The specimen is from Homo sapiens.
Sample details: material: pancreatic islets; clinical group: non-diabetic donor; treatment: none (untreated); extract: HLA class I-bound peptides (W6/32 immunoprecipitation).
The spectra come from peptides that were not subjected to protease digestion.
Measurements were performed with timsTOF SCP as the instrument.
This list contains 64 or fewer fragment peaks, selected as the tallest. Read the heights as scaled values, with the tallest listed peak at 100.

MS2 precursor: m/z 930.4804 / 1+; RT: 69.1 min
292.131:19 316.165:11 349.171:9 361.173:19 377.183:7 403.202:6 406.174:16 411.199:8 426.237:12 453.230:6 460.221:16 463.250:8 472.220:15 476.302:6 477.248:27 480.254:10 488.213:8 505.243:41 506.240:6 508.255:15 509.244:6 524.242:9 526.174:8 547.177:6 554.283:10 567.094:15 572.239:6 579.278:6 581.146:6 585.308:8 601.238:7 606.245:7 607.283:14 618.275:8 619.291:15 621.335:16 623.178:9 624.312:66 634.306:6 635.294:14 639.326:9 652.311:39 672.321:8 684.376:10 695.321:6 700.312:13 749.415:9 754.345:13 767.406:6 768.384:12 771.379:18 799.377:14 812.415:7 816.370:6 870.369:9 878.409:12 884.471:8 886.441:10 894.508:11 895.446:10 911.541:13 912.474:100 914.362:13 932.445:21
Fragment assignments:
b_2: 292.131
b_4: 406.174
y_3: 426.237
a_5: 477.248
b_5-NH3: 488.213
b_5: 505.243
b_5 13C: 506.240
a_6: 624.312
b_6-H2O: 634.306
b_6-NH3: 635.294
b_6: 652.311
y_7: 767.406
a_7: 771.379
b_7: 799.377
parent-H2O: 912.474
First choice: YQGGVFFL
Estimated probability: 99%
Formula: C47H63N9O11; Explained intensity: 45%; Bond coverage: 6 of 7; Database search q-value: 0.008; Observed mass: 929.473 Da; Order not shown by the fragments: none